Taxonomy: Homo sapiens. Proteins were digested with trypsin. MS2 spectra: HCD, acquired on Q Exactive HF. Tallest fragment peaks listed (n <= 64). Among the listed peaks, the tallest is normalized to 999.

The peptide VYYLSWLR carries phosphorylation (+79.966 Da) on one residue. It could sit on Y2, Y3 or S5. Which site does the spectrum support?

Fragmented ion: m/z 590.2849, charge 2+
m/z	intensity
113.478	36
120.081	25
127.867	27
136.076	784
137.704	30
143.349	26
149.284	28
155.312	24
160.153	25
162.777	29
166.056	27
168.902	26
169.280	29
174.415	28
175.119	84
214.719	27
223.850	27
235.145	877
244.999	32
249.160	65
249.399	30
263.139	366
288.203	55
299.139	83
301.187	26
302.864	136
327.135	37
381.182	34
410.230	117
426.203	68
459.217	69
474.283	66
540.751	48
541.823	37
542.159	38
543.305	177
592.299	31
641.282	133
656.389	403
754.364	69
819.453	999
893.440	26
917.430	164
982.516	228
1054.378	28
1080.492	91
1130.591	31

site: S5 | peptide: VYYLS[+79.9663]WLR. Evidence: b3 at 426.203, y4 at 641.282 and y5 at 754.364. Fits S5. Does not fit Y3. The ion evidence from b2 at 263.139, y4 at 641.282 and y6 at 917.430 matches a modified S5 and not a modification on Y2.

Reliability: confident
Peak assignments: immonium Y = 136.08; y1 = 175.12; a2 = 235.15; b2 = 263.14; y2 = 288.20; int(YY-CO) = 299.14; int(YY) = 327.14; y6-H3PO4++ = 410.23; b3 = 426.20; y6++ = 459.22; y3 = 474.28; y7++ = 540.75; y4-H3PO4 = 543.31; y4 = 641.28; y5-H3PO4 = 656.39; y5 = 754.36; y6-H3PO4 = 819.45; y6 = 917.43; y7-H3PO4 = 982.52; y7 = 1080.49